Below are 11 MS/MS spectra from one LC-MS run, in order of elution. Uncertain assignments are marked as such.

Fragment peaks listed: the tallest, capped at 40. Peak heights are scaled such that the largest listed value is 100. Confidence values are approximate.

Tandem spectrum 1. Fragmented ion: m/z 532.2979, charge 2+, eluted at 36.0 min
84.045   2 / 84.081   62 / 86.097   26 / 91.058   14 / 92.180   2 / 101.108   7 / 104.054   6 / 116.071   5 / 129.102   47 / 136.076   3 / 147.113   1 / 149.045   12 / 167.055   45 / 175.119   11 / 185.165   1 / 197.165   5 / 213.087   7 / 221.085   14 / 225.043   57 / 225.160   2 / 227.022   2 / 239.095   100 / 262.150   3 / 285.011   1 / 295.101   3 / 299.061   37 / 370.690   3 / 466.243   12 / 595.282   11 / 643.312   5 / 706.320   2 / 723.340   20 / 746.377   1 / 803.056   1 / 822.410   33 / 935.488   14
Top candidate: KLVQEGYAR [high, 99%]
Monoisotopic mass: 1062.5822 Da
Intensity explained: 35%
Bond coverage: 6 of 8
Fragment matches:
84.045   2 immonium E-H2O / 84.081   62 immonium K-NH3 / 86.097   26 immonium L/I / 91.058   14 unassigned / 92.180   2 unassigned / 101.108   7 a1 / 104.054   6 unassigned / 116.071   5 unassigned / 129.102   47 unassigned / 136.076   3 immonium Y / 147.113   1 unassigned / 149.045   12 unassigned / 167.055   45 unassigned / 175.119   11 y1 / 185.165   1 unassigned / 197.165   5 unassigned / 213.087   7 unassigned / 221.085   14 unassigned / 225.043   57 unassigned / 225.160   2 b2-NH3 / 227.022   2 unassigned / 239.095   100 unassigned / 262.150   3 unassigned / 285.011   1 unassigned / 295.101   3 unassigned / 299.061   37 unassigned / 370.690   3 unassigned / 466.243   12 y4 / 595.282   11 y5 / 643.312   5 unassigned / 706.320   2 y6-NH3 / 723.340   20 y6 / 746.377   1 unassigned / 803.056   1 unassigned / 822.410   33 y7 / 935.488   14 y8

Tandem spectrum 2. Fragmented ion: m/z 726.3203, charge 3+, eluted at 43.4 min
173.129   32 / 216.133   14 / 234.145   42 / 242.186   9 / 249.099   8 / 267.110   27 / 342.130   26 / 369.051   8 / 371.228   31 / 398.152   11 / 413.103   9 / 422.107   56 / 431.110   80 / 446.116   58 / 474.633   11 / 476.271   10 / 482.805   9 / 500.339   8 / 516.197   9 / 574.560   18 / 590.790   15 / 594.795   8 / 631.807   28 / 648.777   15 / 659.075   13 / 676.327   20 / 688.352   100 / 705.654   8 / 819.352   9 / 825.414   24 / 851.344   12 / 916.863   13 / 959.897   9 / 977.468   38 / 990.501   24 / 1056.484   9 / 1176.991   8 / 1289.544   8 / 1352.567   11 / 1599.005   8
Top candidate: LKEHMQYC(cam)M(ox)DHPDEISK [low, 50%] or LKEHM(ox)QYC(cam)MDHPDEISK [low, 40%]
Same sequence; the site is what is uncertain.
Fragment matches (first sequence):
173.129   32 unassigned / 216.133   14 y2-H2O / 234.145   42 y2 / 242.186   9 b2 / 249.099   8 unassigned / 267.110   27 unassigned / 342.130   26 int. PDE / 369.051   8 unassigned / 371.228   31 b3 / 398.152   11 int. EHM / 413.103   9 unassigned / 422.107   56 unassigned / 431.110   80 unassigned / 446.116   58 unassigned / 474.633   11 unassigned / 476.271   10 y4 / 482.805   9 unassigned / 500.339   8 unassigned / 516.197   9 unassigned / 574.560   18 unassigned / 590.790   15 unassigned / 594.795   8 unassigned / 631.807   28 unassigned / 648.777   15 unassigned / 659.075   13 unassigned / 676.327   20 unassigned / 688.352   100 y6 / 705.654   8 unassigned / 819.352   9 unassigned / 825.414   24 y7 / 851.344   12 b13++ / 916.863   13 unassigned / 959.897   9 unassigned / 977.468   38 unassigned / 990.501   24 unassigned / 1056.484   9 unassigned / 1176.991   8 unassigned / 1289.544   8 unassigned / 1352.567   11 unassigned / 1599.005   8 unassigned

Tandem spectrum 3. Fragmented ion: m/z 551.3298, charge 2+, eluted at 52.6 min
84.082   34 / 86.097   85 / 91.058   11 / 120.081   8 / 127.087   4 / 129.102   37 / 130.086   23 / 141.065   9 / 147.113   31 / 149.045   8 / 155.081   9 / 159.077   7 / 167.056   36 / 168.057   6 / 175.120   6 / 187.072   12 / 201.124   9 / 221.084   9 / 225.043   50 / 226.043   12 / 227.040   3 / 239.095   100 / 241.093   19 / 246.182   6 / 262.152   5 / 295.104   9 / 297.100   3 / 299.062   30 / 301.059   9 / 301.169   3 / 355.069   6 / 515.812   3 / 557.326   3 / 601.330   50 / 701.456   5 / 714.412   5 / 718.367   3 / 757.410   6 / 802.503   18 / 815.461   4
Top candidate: ADLTDKLVVK [high, 99%]
Monoisotopic mass: 1100.6441 Da
Intensity explained: 38%
Bond coverage: 7 of 9
Fragment matches:
84.082   34 immonium K-NH3 / 86.097   85 immonium L/I / 91.058   11 unassigned / 120.081   8 unassigned / 127.087   4 unassigned / 129.102   37 y1-H2O / 130.086   23 y1-NH3 / 141.065   9 unassigned / 147.113   31 y1 / 149.045   8 unassigned / 155.081   9 unassigned / 159.077   7 a2 / 167.056   36 unassigned / 168.057   6 unassigned / 175.120   6 unassigned / 187.072   12 b2 / 201.124   9 unassigned / 221.084   9 unassigned / 225.043   50 unassigned / 226.043   12 unassigned / 227.040   3 unassigned / 239.095   100 unassigned / 241.093   19 unassigned / 246.182   6 y2 / 262.152   5 unassigned / 295.104   9 unassigned / 297.100   3 unassigned / 299.062   30 unassigned / 301.059   9 unassigned / 301.169   3 unassigned / 355.069   6 unassigned / 515.812   3 y9++ / 557.326   3 unassigned / 601.330   50 unassigned / 701.456   5 y6 / 714.412   5 unassigned / 718.367   3 unassigned / 757.410   6 b7 / 802.503   18 y7 / 815.461   4 unassigned

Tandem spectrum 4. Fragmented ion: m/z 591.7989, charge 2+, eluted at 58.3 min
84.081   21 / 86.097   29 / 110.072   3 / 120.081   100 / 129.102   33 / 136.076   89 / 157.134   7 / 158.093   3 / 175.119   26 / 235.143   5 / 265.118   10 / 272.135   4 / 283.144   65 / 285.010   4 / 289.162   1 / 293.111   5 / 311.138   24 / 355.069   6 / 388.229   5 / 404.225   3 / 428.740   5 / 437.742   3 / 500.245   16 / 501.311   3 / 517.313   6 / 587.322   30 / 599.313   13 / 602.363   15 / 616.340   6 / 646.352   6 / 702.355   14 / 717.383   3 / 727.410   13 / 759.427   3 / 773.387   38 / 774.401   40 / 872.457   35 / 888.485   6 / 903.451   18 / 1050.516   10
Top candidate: FYVADANLNR [high, 99%]
Monoisotopic mass: 1181.5829 Da
Intensity explained: 63%
Bond coverage: 6 of 9
Fragment matches:
84.081   21 unassigned / 86.097   29 immonium L/I / 110.072   3 unassigned / 120.081   100 immonium F / 129.102   33 unassigned / 136.076   89 immonium Y / 157.134   7 unassigned / 158.093   3 y1-NH3 / 175.119   26 y1 / 235.143   5 unassigned / 265.118   10 unassigned / 272.135   4 y2-NH3 / 283.144   65 a2 / 285.010   4 unassigned / 289.162   1 y2 / 293.111   5 unassigned / 311.138   24 b2 / 355.069   6 unassigned / 388.229   5 unassigned / 404.225   3 unassigned / 428.740   5 unassigned / 437.742   3 unassigned / 500.245   16 unassigned / 501.311   3 unassigned / 517.313   6 unassigned / 587.322   30 y5 / 599.313   13 unassigned / 602.363   15 unassigned / 616.340   6 unassigned / 646.352   6 unassigned / 702.355   14 y6 / 717.383   3 unassigned / 727.410   13 unassigned / 759.427   3 unassigned / 773.387   38 y7 / 774.401   40 unassigned / 872.457   35 y8 / 888.485   6 unassigned / 903.451   18 unassigned / 1050.516   10 unassigned

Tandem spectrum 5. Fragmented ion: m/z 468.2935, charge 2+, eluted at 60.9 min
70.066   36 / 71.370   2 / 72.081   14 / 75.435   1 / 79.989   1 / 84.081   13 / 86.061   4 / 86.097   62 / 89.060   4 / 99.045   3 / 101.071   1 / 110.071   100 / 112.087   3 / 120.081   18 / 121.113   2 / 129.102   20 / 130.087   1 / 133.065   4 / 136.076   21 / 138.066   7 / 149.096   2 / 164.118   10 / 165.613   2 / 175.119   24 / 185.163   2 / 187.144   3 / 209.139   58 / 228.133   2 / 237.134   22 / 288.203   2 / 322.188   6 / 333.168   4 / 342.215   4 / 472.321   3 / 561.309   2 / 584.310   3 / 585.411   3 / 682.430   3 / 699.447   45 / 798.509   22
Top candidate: HVNLLALR [high, 99%]
Monoisotopic mass: 934.5712 Da
Intensity explained: 69%
Bond coverage: 6 of 7
Fragment matches:
70.066   36 unassigned / 71.370   2 unassigned / 72.081   14 immonium V / 75.435   1 unassigned / 79.989   1 unassigned / 84.081   13 unassigned / 86.061   4 unassigned / 86.097   62 immonium L/I / 89.060   4 unassigned / 99.045   3 unassigned / 101.071   1 unassigned / 110.071   100 immonium H / 112.087   3 immonium R-NH3 / 120.081   18 unassigned / 121.113   2 unassigned / 129.102   20 unassigned / 130.087   1 unassigned / 133.065   4 unassigned / 136.076   21 unassigned / 138.066   7 unassigned / 149.096   2 unassigned / 164.118   10 unassigned / 165.613   2 unassigned / 175.119   24 y1 / 185.163   2 unassigned / 187.144   3 unassigned / 209.139   58 a2 / 228.133   2 int. NL / 237.134   22 b2 / 288.203   2 y2 / 322.188   6 unassigned / 333.168   4 b3-H2O / 342.215   4 y3-NH3 / 472.321   3 y4 / 561.309   2 unassigned / 584.310   3 unassigned / 585.411   3 y5 / 682.430   3 y6-NH3 / 699.447   45 y6 / 798.509   22 y7

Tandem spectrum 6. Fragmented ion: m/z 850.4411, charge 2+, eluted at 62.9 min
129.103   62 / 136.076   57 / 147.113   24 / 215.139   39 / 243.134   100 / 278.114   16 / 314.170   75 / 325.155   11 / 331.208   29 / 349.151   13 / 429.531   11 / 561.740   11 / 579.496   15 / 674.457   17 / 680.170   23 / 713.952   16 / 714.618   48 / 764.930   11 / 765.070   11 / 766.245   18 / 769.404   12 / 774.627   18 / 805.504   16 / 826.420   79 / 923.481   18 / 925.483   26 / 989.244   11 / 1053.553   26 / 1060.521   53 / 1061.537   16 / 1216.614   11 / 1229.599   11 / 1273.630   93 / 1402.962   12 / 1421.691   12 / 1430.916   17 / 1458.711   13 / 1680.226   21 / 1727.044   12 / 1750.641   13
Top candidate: IEAIGYQVGHQLSER [high, 99%]
Monoisotopic mass: 1698.8689 Da
Intensity explained: 48%
Bond coverage: 8 of 14
Fragment matches:
129.103   62 unassigned / 136.076   57 immonium Y / 147.113   24 unassigned / 215.139   39 a2 / 243.134   100 b2 / 278.114   16 unassigned / 314.170   75 b3 / 325.155   11 unassigned / 331.208   29 unassigned / 349.151   13 int. GYQ / 429.531   11 unassigned / 561.740   11 unassigned / 579.496   15 unassigned / 674.457   17 unassigned / 680.170   23 unassigned / 713.952   16 unassigned / 714.618   48 unassigned / 764.930   11 unassigned / 765.070   11 unassigned / 766.245   18 unassigned / 769.404   12 y6 / 774.627   18 unassigned / 805.504   16 unassigned / 826.420   79 y7 / 923.481   18 unassigned / 925.483   26 y8 / 989.244   11 unassigned / 1053.553   26 y9 / 1060.521   53 unassigned / 1061.537   16 unassigned / 1216.614   11 y10 / 1229.599   11 unassigned / 1273.630   93 y11 / 1402.962   12 unassigned / 1421.691   12 unassigned / 1430.916   17 unassigned / 1458.711   13 unassigned / 1680.226   21 unassigned / 1727.044   12 unassigned / 1750.641   13 unassigned

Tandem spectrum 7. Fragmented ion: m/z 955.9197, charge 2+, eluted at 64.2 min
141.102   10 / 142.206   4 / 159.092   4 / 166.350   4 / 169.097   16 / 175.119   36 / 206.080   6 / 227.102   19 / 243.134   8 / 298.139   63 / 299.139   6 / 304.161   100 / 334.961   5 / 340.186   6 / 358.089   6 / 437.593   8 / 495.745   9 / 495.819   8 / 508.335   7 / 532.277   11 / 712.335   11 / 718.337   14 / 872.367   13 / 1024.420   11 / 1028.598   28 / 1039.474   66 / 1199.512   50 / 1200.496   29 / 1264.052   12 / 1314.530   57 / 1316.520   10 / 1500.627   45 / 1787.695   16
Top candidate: APELWDC(cam)PSHADIDER [high, 99%]
Monoisotopic mass: 1909.8265 Da
Intensity explained: 76%
Bond coverage: 10 of 15
Fragment matches:
141.102   10 a2 / 142.206   4 unassigned / 159.092   4 immonium W / 166.350   4 unassigned / 169.097   16 b2 / 175.119   36 y1 / 206.080   6 unassigned / 227.102   19 int. PE / 243.134   8 int. EL / 298.139   63 b3 / 299.139   6 unassigned / 304.161   100 y2 / 334.961   5 unassigned / 340.186   6 int. PEL / 358.089   6 unassigned / 437.593   8 unassigned / 495.745   9 unassigned / 495.819   8 unassigned / 508.335   7 unassigned / 532.277   11 y4 / 712.335   11 b6 / 718.337   14 y6 / 872.367   13 b7 / 1024.420   11 unassigned / 1028.598   28 unassigned / 1039.474   66 y9 / 1199.512   50 y10 / 1200.496   29 unassigned / 1264.052   12 unassigned / 1314.530   57 y11 / 1316.520   10 unassigned / 1500.627   45 y12 / 1787.695   16 unassigned

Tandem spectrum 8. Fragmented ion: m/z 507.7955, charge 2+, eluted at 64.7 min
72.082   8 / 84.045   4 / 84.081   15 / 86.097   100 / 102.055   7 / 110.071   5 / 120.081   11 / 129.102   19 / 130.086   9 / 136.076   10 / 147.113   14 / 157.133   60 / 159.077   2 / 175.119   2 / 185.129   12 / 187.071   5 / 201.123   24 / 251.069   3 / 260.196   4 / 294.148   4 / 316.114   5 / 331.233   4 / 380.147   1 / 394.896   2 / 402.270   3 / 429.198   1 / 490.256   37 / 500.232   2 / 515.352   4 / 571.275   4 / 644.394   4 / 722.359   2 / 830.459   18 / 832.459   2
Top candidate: ALGEEIAALK [high, 99%]
Monoisotopic mass: 1013.5757 Da
Intensity explained: 72%
Bond coverage: 7 of 9
Fragment matches:
72.082   8 unassigned / 84.045   4 immonium E-H2O / 84.081   15 immonium K-NH3 / 86.097   100 immonium L/I / 102.055   7 immonium E / 110.071   5 unassigned / 120.081   11 unassigned / 129.102   19 y1-H2O / 130.086   9 y1-NH3 / 136.076   10 unassigned / 147.113   14 y1 / 157.133   60 a2 / 159.077   2 int. GE-CO / 175.119   2 unassigned / 185.129   12 b2 / 187.071   5 int. GE / 201.123   24 unassigned / 251.069   3 unassigned / 260.196   4 y2 / 294.148   4 unassigned / 316.114   5 int. GEE / 331.233   4 y3 / 380.147   1 unassigned / 394.896   2 unassigned / 402.270   3 y4 / 429.198   1 int. LGEE / 490.256   37 unassigned / 500.232   2 b5 / 515.352   4 y5 / 571.275   4 unassigned / 644.394   4 y6 / 722.359   2 unassigned / 830.459   18 y8 / 832.459   2 unassigned

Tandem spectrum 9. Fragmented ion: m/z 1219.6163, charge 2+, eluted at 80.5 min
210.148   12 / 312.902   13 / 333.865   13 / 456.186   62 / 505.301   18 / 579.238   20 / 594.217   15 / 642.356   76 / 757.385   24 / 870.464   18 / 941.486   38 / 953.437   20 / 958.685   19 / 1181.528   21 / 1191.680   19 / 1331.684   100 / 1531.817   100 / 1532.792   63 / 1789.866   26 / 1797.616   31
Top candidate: FSTNENTITVGGLYAIDHSTAVK [fairly high, 90%]
Monoisotopic mass: 2437.2125 Da
Intensity explained: 50%
Bond coverage: 7 of 22
Fragment matches:
210.148   12 unassigned / 312.902   13 unassigned / 333.865   13 unassigned / 456.186   62 unassigned / 505.301   18 y5 / 579.238   20 b5 / 594.217   15 unassigned / 642.356   76 y6 / 757.385   24 y7 / 870.464   18 y8 / 941.486   38 unassigned / 953.437   20 unassigned / 958.685   19 unassigned / 1181.528   21 unassigned / 1191.680   19 unassigned / 1331.684   100 y13 / 1531.817   100 y15 / 1532.792   63 unassigned / 1789.866   26 unassigned / 1797.616   31 unassigned

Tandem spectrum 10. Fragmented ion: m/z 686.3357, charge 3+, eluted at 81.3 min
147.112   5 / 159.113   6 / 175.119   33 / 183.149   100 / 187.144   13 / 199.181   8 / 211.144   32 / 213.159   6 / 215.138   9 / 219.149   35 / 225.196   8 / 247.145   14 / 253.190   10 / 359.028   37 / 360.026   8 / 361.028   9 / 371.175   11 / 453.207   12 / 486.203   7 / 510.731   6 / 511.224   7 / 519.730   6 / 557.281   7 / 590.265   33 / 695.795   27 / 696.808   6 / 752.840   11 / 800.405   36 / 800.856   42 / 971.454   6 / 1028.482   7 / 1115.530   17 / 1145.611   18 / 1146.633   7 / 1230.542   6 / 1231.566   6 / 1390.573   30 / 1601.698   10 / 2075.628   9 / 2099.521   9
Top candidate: VFPIPLC(cam)DSGGNPLHYDR [high, 99%]
Monoisotopic mass: 2055.9836 Da
Intensity explained: 66%
Bond coverage: 11 of 17
Fragment matches:
147.112   5 unassigned / 159.113   6 unassigned / 175.119   33 y1 / 183.149   100 int. PI-CO / 187.144   13 unassigned / 199.181   8 unassigned / 211.144   32 int. PI / 213.159   6 unassigned / 215.138   9 unassigned / 219.149   35 a2 / 225.196   8 unassigned / 247.145   14 b2 / 253.190   10 unassigned / 359.028   37 unassigned / 360.026   8 unassigned / 361.028   9 unassigned / 371.175   11 int. PLC(cam) / 453.207   12 y3 / 486.203   7 unassigned / 510.731   6 unassigned / 511.224   7 unassigned / 519.730   6 unassigned / 557.281   7 unassigned / 590.265   33 y4 / 695.795   27 y12++ / 696.808   6 unassigned / 752.840   11 unassigned / 800.405   36 y6 / 800.856   42 y14++ / 971.454   6 y8 / 1028.482   7 y9 / 1115.530   17 y10 / 1145.611   18 unassigned / 1146.633   7 unassigned / 1230.542   6 y11 / 1231.566   6 unassigned / 1390.573   30 y12 / 1601.698   10 unassigned / 2075.628   9 unassigned / 2099.521   9 unassigned

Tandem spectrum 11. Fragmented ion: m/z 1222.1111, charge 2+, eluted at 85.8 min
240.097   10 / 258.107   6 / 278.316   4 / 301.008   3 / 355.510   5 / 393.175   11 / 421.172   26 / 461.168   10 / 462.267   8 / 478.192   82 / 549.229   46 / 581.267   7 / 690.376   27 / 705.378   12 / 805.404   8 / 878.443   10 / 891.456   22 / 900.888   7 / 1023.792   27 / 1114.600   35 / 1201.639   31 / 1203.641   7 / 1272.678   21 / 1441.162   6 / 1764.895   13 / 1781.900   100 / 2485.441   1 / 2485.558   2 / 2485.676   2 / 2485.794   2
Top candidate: (ac)-TNYGAIPTSSHASPLVDVESLSR [high, 99%]
Monoisotopic mass: 2442.2027 Da
Intensity explained: 84%
Bond coverage: 12 of 22
Fragment matches:
240.097   10 b2-H2O / 258.107   6 b2 / 278.316   4 unassigned / 301.008   3 unassigned / 355.510   5 unassigned / 393.175   11 a3 / 421.172   26 b3 / 461.168   10 b4-NH3 / 462.267   8 y4 / 478.192   82 b4 / 549.229   46 b5 / 581.267   7 int. PTSSHA / 690.376   27 y6 / 705.378   12 y13++ / 805.404   8 y7 / 878.443   10 unassigned / 891.456   22 y17++ / 900.888   7 unassigned / 1023.792   27 unassigned / 1114.600   35 y10 / 1201.639   31 y11 / 1203.641   7 unassigned / 1272.678   21 y12 / 1441.162   6 unassigned / 1764.895   13 unassigned / 1781.900   100 y17 / 2485.441   1 unassigned / 2485.558   2 unassigned / 2485.676   2 unassigned / 2485.794   2 unassigned

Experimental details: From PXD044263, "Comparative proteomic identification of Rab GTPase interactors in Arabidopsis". The sample comes from Arabidopsis thaliana. The study sought candidate interactors of post-Golgi Rab GTPases in Arabidopsis roots. GFP-tagged RAB-A5c, RAB-A2a and RAB-G3f were pulled down with anti-GFP beads from crosslinked microsomes, with untagged wild-type Col-0 plants as control, about three replicates per line. Interactor lists were ranked by comparing the proteomes. Sample conditions: strain: Col-0; material: roots; treatment: naphthyl acetic acid; dose: 5 µM; time: 3 days after treatment (17 days growth); medium: 0.3x Murashige and Skoog, 1% sucrose, liquid; extract: anti-GFP co-immunoprecipitation of crosslinked microsomes. Enzymatic digestion was performed using trypsin. MS instrument: Q Exactive.